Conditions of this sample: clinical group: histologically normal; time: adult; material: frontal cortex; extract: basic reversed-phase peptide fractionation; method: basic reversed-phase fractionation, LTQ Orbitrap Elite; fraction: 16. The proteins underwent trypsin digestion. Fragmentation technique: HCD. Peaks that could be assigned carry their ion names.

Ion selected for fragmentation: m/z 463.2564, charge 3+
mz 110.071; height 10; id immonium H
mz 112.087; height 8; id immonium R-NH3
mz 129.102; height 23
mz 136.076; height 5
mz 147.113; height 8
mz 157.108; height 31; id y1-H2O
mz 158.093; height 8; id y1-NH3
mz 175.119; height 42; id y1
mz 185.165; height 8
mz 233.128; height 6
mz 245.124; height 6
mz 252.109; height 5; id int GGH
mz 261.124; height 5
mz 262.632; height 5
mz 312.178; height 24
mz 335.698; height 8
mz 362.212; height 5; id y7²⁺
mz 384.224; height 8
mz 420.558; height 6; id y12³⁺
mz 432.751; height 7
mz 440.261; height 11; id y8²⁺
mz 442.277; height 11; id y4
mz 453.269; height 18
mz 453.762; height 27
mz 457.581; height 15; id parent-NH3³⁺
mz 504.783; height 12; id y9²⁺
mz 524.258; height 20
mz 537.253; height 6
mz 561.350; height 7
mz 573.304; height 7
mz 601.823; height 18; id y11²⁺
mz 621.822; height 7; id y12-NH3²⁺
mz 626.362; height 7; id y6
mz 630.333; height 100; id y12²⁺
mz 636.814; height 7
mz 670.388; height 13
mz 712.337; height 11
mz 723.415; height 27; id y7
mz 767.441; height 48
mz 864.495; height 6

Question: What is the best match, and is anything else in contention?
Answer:
* KGGHERPPSPGLR - secure, 99%